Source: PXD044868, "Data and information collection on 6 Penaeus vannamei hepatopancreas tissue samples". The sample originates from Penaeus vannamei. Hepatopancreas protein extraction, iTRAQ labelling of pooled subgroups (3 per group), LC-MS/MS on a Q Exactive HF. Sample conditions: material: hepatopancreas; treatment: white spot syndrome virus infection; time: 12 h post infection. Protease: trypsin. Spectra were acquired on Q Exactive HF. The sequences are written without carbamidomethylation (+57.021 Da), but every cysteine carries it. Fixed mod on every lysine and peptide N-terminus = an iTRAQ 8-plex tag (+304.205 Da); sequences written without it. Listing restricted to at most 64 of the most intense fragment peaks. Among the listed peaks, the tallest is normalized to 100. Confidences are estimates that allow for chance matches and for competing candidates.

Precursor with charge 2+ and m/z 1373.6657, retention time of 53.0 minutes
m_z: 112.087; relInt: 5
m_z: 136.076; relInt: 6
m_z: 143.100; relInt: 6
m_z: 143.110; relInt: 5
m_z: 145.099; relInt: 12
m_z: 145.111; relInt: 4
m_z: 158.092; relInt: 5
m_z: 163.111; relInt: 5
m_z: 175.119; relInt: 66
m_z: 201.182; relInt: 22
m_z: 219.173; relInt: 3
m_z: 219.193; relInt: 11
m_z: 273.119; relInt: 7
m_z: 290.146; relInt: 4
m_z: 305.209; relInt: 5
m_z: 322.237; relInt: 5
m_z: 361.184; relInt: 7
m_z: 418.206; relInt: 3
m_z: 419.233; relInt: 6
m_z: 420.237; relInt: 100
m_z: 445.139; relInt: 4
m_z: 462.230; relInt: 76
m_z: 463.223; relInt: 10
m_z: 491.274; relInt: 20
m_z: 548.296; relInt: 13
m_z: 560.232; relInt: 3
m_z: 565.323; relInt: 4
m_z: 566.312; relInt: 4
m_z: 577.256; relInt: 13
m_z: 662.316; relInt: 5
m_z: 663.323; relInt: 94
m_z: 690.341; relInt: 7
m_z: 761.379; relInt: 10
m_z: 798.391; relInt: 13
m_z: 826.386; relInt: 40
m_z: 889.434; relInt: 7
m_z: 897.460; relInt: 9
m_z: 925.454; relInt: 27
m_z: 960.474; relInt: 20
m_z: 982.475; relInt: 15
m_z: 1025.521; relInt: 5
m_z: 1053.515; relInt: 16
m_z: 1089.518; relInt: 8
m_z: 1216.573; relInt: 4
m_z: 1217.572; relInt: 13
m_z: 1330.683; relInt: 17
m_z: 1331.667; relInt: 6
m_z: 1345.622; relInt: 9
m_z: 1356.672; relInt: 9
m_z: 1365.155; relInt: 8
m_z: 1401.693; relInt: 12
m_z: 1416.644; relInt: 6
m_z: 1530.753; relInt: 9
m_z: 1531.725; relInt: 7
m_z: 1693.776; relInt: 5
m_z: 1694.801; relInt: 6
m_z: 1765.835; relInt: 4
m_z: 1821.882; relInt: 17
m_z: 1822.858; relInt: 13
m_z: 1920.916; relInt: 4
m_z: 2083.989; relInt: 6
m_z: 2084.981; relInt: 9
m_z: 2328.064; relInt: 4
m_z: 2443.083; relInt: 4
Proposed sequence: DAGDYVGAYEALQEAQALDTADR (almost certain, 99%)
Chemical formula: C110[13C]7H180N31[15N]O44; Theoretical neutral mass: 2745.3036 Da; Backbone bonds with an ion: 22 of 22; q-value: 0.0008; Protein match: NMDA receptor-regulated protein 1 (C7M84_020215, A0A423SCP0); Residues: 417-439; Organism: Penaeus vannamei; Precursor neutral mass: 2745.317 Da
What each peak is: b1 = 420.237, b4 = 663.323, y4 = 462.230, y1 = 175.119, b5 = 826.386, b6 = 925.454, y9 = 960.474, b2 = 491.274, b8 = 1053.515, b7 = 982.475, b3 = 548.296, y5 = 577.256, y11 = 1217.572, a5 = 798.391, y13 = 1401.693, y7 = 761.379, b10 = 1345.622, a6 = 897.460, y14 = 1530.753, y19+i = 2084.981, prec-NH3^2 = 1365.155, y10 = 1089.518, y3 = 361.184, y6 = 690.341, y2-NH3 = 273.119, y8 = 889.434, immonium Y = 136.076, b11 = 1416.644, y19 = 2083.989, a8 = 1025.521, y1-NH3 = 158.092, tag ion = 305.209, immonium R-NH3 = 112.087, y15 = 1693.776, y18 = 1920.916, y2 = 290.146, b9 = 1216.573, y5-NH3 = 560.232